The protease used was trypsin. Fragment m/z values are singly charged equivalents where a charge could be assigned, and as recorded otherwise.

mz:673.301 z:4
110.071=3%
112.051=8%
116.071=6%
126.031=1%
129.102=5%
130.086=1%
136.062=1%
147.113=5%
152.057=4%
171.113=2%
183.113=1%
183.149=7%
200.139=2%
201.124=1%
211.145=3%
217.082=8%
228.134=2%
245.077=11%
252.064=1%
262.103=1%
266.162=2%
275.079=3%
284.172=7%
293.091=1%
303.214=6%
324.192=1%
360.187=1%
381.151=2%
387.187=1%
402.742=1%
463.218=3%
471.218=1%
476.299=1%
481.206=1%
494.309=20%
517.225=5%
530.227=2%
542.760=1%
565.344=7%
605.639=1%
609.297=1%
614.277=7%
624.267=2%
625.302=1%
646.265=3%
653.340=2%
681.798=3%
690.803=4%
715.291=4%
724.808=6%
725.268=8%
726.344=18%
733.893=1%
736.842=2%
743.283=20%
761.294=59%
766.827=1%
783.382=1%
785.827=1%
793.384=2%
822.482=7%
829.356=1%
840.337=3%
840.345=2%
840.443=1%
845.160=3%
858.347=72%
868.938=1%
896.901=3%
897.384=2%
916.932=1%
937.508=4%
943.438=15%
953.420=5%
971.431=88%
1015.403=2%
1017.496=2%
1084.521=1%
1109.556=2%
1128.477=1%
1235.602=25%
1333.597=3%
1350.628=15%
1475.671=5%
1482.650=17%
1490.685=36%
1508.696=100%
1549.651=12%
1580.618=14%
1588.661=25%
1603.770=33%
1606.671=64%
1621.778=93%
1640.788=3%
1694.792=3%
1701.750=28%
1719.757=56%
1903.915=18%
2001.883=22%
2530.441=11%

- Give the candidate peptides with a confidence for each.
  DEGKESDPILGTDGS(+79.97)GDDEKAPLHK (secure, 98%)

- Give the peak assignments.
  {"imm. H": 110.071, "y1-H2O": 129.102, "y1-NH3": 130.086, "y1": 147.113, "int LG": 171.113, "int PI-CO": 183.149, "int KA": 200.139, "int PI": 211.145, "a2": 217.082, "b2": 245.077, "y2-H2O": 266.162, "y2": 284.172, "b7++": 381.151, "int LGTD": 387.187, "y7-H2O++": 402.742, "y4-H2O": 476.299, "y4": 494.309, "y14+++": 517.225, "b10++": 542.760, "y5": 565.344, "b6": 646.265, "y13++": 724.808, "y14-H3PO4++": 726.344, "b7-H2O": 743.283, "b7": 761.294, "y7": 822.482, "b8-H2O": 840.337, "b8": 858.347, "y17++": 916.932, "y8": 937.508, "a9": 943.438, "b9-H2O": 953.420, "b9": 971.431, "y20-H3PO4++": 1017.496, "b10": 1084.521, "y10": 1109.556, "y12-H3PO4": 1235.602, "y13-H3PO4": 1350.628, "y15-H3PO4": 1508.696, "y14": 1549.651, "y15-H2O": 1588.661, "y15": 1606.671, "y16-H3PO4": 1621.778, "y16-H2O": 1701.750, "y16": 1719.757}

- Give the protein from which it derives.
  Sodium/calcium exchanger membrane region domain-containing protein (A0A913XSM6), residues 326 to 350.

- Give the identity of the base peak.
  m/z 1508.696 is y15-H3PO4: the last 15 residues (GTDGSGDDEKAPLHK), charge 1+ after loss of phosphoric acid.